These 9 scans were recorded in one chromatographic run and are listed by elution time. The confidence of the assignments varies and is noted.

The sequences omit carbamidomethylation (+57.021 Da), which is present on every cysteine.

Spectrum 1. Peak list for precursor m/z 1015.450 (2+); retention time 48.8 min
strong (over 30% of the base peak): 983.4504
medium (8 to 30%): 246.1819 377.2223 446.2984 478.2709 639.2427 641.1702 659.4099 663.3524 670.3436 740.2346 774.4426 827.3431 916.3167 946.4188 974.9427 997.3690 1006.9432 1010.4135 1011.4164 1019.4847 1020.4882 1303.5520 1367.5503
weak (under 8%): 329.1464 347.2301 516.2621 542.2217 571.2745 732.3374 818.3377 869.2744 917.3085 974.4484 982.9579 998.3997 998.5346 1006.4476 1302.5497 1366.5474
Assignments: [(1011.4164, "b8 iso1"), (1010.4135, "b8"), (246.1819, "y2"), (663.3524, "y6"), (946.4188, "b8-64"), (1303.5520, "b12-64 iso1"), (1367.5503, "b12 iso1"), (1020.4882, "y10 iso1"), (377.2223, "y3"), (1019.4847, "y10"), (478.2709, "y4"), (732.3374, "b6"), (516.2621, "b4"), (1302.5497, "b12-64"), (542.2217, "PSGDGQ internal"), (1366.5474, "b12")]
Candidates:
* RVMESEM(ox)MPSGDGQTMVK via the M+1 peak, 0.45
* RVMESEMM(ox)PSGDGQTMVK via the M+1 peak, 0.45

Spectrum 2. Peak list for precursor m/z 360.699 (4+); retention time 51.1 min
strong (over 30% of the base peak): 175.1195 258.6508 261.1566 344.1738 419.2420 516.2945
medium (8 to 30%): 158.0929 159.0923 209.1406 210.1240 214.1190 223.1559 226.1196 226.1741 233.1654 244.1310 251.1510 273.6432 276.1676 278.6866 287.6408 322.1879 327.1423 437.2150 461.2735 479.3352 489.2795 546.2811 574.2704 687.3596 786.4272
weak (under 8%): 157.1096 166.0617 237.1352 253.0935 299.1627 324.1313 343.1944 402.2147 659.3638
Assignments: [(175.1195, "y1"), (419.2420, "y3"), (516.2945, "y4"), (258.6508, "y4^2"), (574.2704, "b5"), (437.2150, "b4"), (223.1559, "a2"), (287.6408, "b5^2"), (251.1510, "b2"), (158.0929, "y1-17"), (687.3596, "b6"), (322.1879, "b3"), (210.1240, "y3^2"), (786.4272, "b7"), (546.2811, "a5"), (209.1406, "VH-28 internal"), (402.2147, "y3-17"), (237.1352, "VH internal"), (659.3638, "a6"), (253.0935, "DH internal"), (324.1313, "ADH internal"), (157.1096, "y1-18")]
Candidates:
* HIADHIVHPPFR via the M+1 peak, 0.99
Explained intensity: 68%
Stretches of unproven order: H1-I2, P10-F11

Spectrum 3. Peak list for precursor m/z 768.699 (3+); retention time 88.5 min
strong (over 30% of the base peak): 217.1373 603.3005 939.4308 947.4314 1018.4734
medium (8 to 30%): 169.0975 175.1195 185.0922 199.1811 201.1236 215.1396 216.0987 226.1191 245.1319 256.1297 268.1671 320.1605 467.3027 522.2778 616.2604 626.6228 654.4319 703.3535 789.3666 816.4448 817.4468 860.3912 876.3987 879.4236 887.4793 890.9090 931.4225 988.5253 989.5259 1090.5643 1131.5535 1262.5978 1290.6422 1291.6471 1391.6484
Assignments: [(939.4308, "y16^2"), (1018.4734, "y9"), (217.1373, "ML-28 internal"), (947.4314, "y8"), (603.3005, "y4"), (876.3987, "y7"), (175.1195, "y1"), (890.9090, "y15^2"), (1131.5535, "y10"), (256.1297, "PAS internal"), (169.0975, "PA internal"), (226.1191, "GPA internal"), (245.1319, "ML internal"), (616.2604, "PPYEE internal"), (268.1671, "b3"), (1262.5978, "y11"), (789.3666, "y6"), (1391.6484, "y12"), (185.0922, "SP internal")]
Candidates:
* LGPASPPYEEMLAASADHYQR via the M+1 peak, 0.99
Explained intensity: 59%
Taxon: Bombyx mori
Stretches of unproven order: L1-P3, A4-S5, P7-E9, A16-D17, H18-Q20

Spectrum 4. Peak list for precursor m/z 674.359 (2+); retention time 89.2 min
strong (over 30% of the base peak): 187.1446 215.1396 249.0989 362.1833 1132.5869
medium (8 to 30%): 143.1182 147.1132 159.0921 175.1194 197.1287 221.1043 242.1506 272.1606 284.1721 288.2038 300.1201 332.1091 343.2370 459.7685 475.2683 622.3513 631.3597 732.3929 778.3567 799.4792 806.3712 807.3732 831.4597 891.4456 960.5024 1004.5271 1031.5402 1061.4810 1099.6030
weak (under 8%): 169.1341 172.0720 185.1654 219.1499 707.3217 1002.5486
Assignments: [(187.1446, "a2"), (1132.5869, "y10"), (215.1396, "b2"), (732.3929, "y6"), (175.1194, "y1"), (960.5024, "y8"), (831.4597, "y7"), (1031.5402, "y9"), (197.1287, "b2-18")]
Candidates:
* TLTAEVSELVER via the M+1 peak, 0.90
Explained intensity: 36%
Stretches of unproven order: T1-L2, S7-E11

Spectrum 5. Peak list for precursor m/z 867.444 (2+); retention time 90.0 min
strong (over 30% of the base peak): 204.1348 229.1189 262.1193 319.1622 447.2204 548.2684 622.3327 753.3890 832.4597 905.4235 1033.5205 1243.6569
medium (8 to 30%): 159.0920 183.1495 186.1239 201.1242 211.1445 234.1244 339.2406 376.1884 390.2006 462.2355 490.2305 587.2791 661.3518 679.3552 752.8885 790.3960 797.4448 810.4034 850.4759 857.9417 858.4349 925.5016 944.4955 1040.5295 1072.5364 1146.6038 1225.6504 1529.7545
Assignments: [(204.1348, "y2"), (1243.6569, "y12"), (905.4235, "y9"), (622.3327, "y12^2"), (1033.5205, "y10"), (229.1189, "b2"), (319.1622, "y3"), (447.2204, "y5"), (548.2684, "y6"), (262.1193, "FN internal"), (753.3890, "y14^2 iso1"), (752.8885, "y14^2"), (376.1884, "b3"), (183.1495, "PL-28 internal"), (790.3960, "y8"), (490.2305, "b4"), (661.3518, "y7"), (201.1242, "a2"), (211.1445, "PL internal"), (339.2406, "PLK internal"), (679.3552, "y13^2"), (1146.6038, "y11"), (858.4349, "parent-17^2"), (462.2355, "a4"), (186.1239, "y2-18"), (587.2791, "b5"), (810.4034, "y15^2"), (234.1244, "FN-28 internal"), (1072.5364, "b9"), (390.2006, "y4"), (857.9417, "parent-18^2"), (1225.6504, "y12-18"), (1529.7545, "b14")]
Candidates:
* LDFNPLKDELTGADGK via the M+1 peak, 0.99
Explained intensity: 87%
Taxon: Bombyx mori
Stretches of unproven order: G15-K16

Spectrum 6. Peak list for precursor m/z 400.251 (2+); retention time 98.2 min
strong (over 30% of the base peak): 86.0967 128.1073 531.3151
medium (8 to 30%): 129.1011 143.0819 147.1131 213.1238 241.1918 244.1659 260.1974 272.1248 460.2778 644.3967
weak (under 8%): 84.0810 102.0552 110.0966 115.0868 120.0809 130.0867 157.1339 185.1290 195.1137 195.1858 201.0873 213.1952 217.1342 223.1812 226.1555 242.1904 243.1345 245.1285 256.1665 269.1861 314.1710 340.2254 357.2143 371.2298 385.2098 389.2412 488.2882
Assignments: [(128.1073, "a1"), (86.0967, "imm. L/I"), (531.3151, "y5"), (241.1918, "a2"), (260.1974, "y2"), (272.1248, "AAE internal"), (644.3967, "y6"), (147.1131, "y1"), (129.1011, "y1-18"), (143.0819, "AA internal"), (460.2778, "y4"), (385.2098, "LAAE internal"), (84.0810, "imm. K-17"), (185.1290, "LA internal"), (130.0867, "y1-17"), (269.1861, "b2"), (371.2298, "y3-18"), (340.2254, "b3"), (389.2412, "y3"), (201.0873, "AE internal"), (115.0868, "AA-28 internal"), (157.1339, "LA-28 internal"), (256.1665, "LAA internal"), (102.0552, "imm. E"), (314.1710, "AEL internal"), (243.1345, "EL internal")]
Candidates:
* (ac)-LLAAELK, 0.90
Explained intensity: 84%
Stretches of unproven order: none

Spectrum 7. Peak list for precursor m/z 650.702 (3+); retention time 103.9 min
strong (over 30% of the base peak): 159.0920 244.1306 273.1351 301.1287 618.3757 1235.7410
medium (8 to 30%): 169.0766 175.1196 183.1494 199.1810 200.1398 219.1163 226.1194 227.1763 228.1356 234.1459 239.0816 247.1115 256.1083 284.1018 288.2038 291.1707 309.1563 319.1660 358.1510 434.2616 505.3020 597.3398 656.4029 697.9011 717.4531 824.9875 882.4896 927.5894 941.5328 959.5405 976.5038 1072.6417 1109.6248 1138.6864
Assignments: [(273.1351, "a2"), (1235.7410, "y12"), (159.0920, "imm. W"), (244.1306, "DK internal"), (301.1287, "b2"), (717.4531, "y7"), (927.5894, "y9"), (234.1459, "y2"), (1138.6864, "y11"), (284.1018, "b2-17"), (824.9875, "y16^2"), (358.1510, "b3"), (309.1563, "PPN internal"), (505.3020, "y5"), (434.2616, "y4")]
Candidates:
* NWGIDKPPNPLVLASLSK via the M+1 peak, 0.99
Explained intensity: 53%
Taxon: Bombyx mori
Stretches of unproven order: N1-W2, I4-K6, P8-N9, P10-L11, V12-L13, S15-L16, S17-K18

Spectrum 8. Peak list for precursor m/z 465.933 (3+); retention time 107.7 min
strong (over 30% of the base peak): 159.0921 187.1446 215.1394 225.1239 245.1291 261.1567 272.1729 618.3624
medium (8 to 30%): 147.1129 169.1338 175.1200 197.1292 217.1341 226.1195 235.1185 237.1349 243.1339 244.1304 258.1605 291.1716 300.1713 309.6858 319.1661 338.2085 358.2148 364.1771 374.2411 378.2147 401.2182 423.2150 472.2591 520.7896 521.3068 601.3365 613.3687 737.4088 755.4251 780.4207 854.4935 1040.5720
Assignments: [(618.3624, "y5"), (159.0921, "imm. W"), (215.1394, "a2"), (225.1239, "b2-18"), (261.1567, "y2"), (245.1291, "PF internal"), (243.1339, "b2"), (423.2150, "WVH internal"), (300.1713, "IW internal"), (521.3068, "y4"), (147.1129, "y1"), (755.4251, "y6"), (1040.5720, "y8"), (378.2147, "y6^2"), (338.2085, "b3-18"), (374.2411, "y3"), (237.1349, "VH internal"), (217.1341, "PF-28 internal"), (854.4935, "y7"), (244.1304, "y2-17"), (235.1185, "HP internal"), (520.7896, "y8^2"), (309.6858, "y5^2"), (401.2182, "TIW internal"), (601.3365, "y5-17"), (358.2148, "PFI internal"), (472.2591, "PFIN internal")]
Candidates:
* (ac)-VTIWVHPFINK, 0.85
Explained intensity: 65%
Stretches of unproven order: V1-T2

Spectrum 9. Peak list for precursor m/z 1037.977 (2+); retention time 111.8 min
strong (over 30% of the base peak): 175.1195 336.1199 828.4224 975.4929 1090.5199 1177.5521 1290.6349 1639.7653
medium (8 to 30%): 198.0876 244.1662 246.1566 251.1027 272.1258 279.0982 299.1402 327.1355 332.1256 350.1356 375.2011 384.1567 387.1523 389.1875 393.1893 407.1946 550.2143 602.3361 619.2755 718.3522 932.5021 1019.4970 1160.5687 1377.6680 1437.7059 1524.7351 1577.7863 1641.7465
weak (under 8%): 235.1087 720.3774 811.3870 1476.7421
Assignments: [(1177.5521, "y10"), (828.4224, "y7"), (975.4929, "y8"), (1290.6349, "y11"), (336.1199, "b3"), (1090.5199, "y9"), (1639.7653, "y14"), (175.1195, "y1"), (279.0982, "b2"), (1437.7059, "y12"), (1524.7351, "y13"), (246.1566, "y2"), (375.2011, "y3"), (387.1523, "DGVD internal"), (332.1256, "DSF-18 internal"), (272.1258, "DGV internal"), (550.2143, "b5"), (251.1027, "a2"), (350.1356, "DSF internal"), (235.1087, "SF internal")]
Candidates:
* YDGVDSFLSDFPENLEAR via the M+1 peak, 0.99
Explained intensity: 75%
Stretches of unproven order: Y1-D2, P12-L15

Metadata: The specimen is from Bombyx mori. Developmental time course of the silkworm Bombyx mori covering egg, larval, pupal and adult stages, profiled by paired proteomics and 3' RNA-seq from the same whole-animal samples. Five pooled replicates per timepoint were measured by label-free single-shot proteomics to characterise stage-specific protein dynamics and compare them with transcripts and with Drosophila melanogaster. Proteins were digested with trypsin. Fragment spectra were generated by HCD and measured on Orbitrap Exploris 480.